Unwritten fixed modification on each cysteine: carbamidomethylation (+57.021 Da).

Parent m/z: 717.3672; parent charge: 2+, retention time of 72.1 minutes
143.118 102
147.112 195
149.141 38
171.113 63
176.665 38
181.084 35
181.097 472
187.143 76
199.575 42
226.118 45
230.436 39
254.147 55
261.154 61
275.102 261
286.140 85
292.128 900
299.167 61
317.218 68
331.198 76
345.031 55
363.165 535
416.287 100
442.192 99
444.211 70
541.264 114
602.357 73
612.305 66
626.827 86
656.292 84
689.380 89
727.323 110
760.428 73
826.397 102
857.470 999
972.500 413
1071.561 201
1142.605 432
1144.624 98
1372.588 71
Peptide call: YQAVDPASGEVAVK - 99%
PTMs: none | Calculated monoisotopic mass: 1432.7198 Da | Explained intensity: 74% | Backbone bonds with an ion: 10 of 13 | Protein match: D-ribose periplasmic binding protein (rbsB, Q6MLD7) | Species: Bdellovibrio bacteriovorus | Neutral mass: 1432.720 Da | Residues whose order the peaks leave open: Y1-Q2, G9-E10, A12-V13
Fragment annotation: 143.118 AV-CO internal, 147.112 y1, 171.113 AV internal, 275.102 b2-NH3, 286.140 AVD internal, 292.128 b2, 317.218 y3, 363.165 b3, 416.287 y4, 442.192 PASGE internal, 541.264 PASGEV internal, 602.357 y6, 626.827 y13-H2O^2, 689.380 y7, 760.428 y8, 857.470 y9, 972.500 y10, 1071.561 y11, 1142.605 y12

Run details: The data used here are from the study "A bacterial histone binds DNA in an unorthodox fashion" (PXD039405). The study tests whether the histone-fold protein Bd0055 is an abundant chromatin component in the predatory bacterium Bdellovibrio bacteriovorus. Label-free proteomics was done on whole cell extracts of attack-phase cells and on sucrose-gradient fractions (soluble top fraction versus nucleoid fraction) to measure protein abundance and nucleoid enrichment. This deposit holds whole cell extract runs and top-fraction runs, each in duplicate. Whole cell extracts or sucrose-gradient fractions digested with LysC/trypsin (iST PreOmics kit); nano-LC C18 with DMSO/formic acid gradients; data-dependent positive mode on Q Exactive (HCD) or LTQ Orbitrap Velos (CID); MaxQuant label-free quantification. Sample conditions: organism: Bdellovibrio bacteriovorus; material: cells; extract: whole cell extract; method: Q Exactive, HCD, 120 min gradient. The proteins underwent trypsin digestion. Tandem mass spectra were obtained by HCD.